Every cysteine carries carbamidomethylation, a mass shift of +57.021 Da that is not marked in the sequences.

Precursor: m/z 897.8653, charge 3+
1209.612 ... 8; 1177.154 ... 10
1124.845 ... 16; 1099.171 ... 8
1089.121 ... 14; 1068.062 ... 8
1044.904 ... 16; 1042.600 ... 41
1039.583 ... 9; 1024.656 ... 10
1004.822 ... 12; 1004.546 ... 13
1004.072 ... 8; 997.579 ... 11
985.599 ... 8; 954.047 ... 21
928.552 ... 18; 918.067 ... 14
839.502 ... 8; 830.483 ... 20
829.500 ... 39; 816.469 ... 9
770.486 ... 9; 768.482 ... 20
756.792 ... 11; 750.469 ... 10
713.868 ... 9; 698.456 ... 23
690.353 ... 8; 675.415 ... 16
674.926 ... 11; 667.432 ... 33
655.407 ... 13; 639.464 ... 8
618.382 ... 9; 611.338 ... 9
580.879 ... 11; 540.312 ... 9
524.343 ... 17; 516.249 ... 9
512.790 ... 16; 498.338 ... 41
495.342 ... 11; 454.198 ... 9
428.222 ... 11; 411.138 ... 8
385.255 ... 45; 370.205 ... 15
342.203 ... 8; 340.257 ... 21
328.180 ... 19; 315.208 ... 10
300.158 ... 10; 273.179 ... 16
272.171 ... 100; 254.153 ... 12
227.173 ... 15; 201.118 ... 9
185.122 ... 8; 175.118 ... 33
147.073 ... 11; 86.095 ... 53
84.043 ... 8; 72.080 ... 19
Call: LLLLDVTPLSLGIETAGGVMTVLIPR (confidence 0.50); else LLLLDVTPLSLGLETAGGVMTVLIPR (confidence 0.50)
Neutral mass: 2690.574 Da
Peak assignments (top candidate): immonium V = 72.080, immonium L/I = 86.095, y1 = 175.118, b2 = 227.173, y2 = 272.171, b3 = 340.257, int LLD = 342.203, y3 = 385.255, y4 = 498.338, b6 = 667.432, y6 = 698.456, b7-H2O = 750.469, b7 = 768.482, y7 = 829.500, y8 = 928.552, y19-NH3^2+ = 954.047, y9 = 985.599, y20-H2O^2+ = 1004.072, y20-NH3^2+ = 1004.546, y10 = 1042.600

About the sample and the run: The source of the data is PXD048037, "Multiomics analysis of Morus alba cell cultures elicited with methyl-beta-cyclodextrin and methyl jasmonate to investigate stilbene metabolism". Organism(s): Morus alba. The sample: material: suspension culture cells; extract: total protein, phenol extraction, tryptic digest; time: 72 h. Proteins were digested with trypsin. Peptides were fragmented with CID and the spectra were recorded on 6550 iFunnel Q-TOF LC/MS.